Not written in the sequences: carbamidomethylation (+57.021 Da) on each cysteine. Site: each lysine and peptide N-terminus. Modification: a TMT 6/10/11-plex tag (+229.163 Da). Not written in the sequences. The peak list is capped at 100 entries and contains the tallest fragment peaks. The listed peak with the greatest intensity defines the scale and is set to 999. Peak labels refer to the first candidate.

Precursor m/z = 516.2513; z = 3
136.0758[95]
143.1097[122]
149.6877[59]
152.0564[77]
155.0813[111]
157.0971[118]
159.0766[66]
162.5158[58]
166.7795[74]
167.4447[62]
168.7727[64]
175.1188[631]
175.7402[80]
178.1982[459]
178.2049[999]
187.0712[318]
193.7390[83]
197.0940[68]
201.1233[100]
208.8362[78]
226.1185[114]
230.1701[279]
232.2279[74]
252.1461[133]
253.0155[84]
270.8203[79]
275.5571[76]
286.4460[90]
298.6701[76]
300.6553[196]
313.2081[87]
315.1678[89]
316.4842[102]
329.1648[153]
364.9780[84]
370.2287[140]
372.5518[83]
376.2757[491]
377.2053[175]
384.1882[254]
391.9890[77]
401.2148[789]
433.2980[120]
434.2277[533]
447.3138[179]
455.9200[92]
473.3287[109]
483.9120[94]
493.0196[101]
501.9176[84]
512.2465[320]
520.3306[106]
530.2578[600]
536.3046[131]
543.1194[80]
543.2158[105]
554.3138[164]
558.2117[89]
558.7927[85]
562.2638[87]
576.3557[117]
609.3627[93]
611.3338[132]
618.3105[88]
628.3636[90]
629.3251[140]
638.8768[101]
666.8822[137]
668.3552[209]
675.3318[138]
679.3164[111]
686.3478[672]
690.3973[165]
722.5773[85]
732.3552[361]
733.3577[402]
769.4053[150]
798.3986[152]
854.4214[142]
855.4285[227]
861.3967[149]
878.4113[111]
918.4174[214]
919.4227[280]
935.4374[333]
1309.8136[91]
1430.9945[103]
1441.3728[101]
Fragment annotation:
175.1188: y1 +R
401.2148: y3 +PE
530.2578: y4 +E
629.3251: y5 +V
315.1678: y5++
686.3478: y6 +G
377.2053: b1 +M[Oxidation]
434.2277: b2 +G
618.3105: b4 +PS
675.3318: b5 +G
732.3552: b6 +G
861.3967: b7 +E
918.4174: b8 +G
384.1882: y3-NH3
512.2465: y4-H2O
370.2287: b2-CH4SO
554.3138: b4-CH4SO
611.3338: b5-CH4SO
668.3552: b6-CH4SO
854.4214: b8-CH4SO
230.1701: cleaved tag
Putative IDs: {"M[Oxidation]GPSGGEGVEPER": "99%"}
Mods: oxidation on M1 | Molecular formula: C60[13C]4H104N17[15N]O24S | Calculated monoisotopic mass: 1545.7296 Da | Precursor mass error: +1.6 ppm | Bonds covered: 10 of 12 | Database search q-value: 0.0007 | Protein match: LIM and SH3 domain protein 1 (Lasp1, Q61792) | Measured neutral mass: 1545.732 Da

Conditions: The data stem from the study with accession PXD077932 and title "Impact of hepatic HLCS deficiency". In terms of species, the sample is from Mus musculus. Sample conditions: run type: fraction series; material: liver; genotype: Hlcs floxed; time: 24 h fasted; tmt mix: eGFP-injected control and iCre-injected Hlcs liver knockout; fraction: 20. Proteins were digested with trypsin. The instrument was Orbitrap Fusion Lumos, and the fragmentation method was HCD.